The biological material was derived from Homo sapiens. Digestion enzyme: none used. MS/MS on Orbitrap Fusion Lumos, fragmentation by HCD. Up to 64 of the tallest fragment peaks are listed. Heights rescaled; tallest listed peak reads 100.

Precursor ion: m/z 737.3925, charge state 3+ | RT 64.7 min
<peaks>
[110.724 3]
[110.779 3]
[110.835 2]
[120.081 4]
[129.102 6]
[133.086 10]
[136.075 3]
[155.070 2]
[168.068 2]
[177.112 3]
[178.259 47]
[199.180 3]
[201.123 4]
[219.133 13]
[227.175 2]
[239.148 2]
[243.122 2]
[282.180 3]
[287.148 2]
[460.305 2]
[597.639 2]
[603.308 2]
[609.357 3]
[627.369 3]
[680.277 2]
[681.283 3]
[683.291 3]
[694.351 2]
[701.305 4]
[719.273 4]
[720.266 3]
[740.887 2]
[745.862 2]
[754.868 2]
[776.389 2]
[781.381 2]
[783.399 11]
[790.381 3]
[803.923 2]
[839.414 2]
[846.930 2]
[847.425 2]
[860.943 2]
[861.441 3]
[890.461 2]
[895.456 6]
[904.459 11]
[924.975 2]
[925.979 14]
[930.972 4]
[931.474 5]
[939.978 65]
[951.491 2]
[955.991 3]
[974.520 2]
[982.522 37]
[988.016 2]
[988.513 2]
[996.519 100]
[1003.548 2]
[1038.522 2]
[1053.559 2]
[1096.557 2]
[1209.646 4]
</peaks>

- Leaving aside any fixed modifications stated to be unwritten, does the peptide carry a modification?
  No modification to report.

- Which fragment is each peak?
  * 996.52 = b19 2+
* 939.98 = b18 2+
* 219.13 = y2
* 783.40 = b7
* 904.46 = b17 2+
* 895.46 = b17-H2O 2+
* 931.47 = b18-H2O 2+ isotope
* 930.97 = b18-H2O 2+
* 201.12 = b2
* 955.99 = y18 2+
* 861.44 = b16 2+ isotope
* 282.18 = b3-H2O
* 199.18 = LI-CO internal
* 860.94 = b16 2+
* 951.49 = b9
* 803.92 = b15 2+
* 227.18 = LI internal
* 1038.52 = b10

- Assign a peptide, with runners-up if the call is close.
  ISVPDRDPASPLRMANSALIS (confidence 99%)

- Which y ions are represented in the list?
  y2 and y18.

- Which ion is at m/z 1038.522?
  m/z 1038.522 is identified as b10, representing the first 10 residues (ISVPDRDPAS), charge 1+.

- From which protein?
  Transmembrane glycoprotein NMB (GPNMB, Q14956), residues 483 to 503.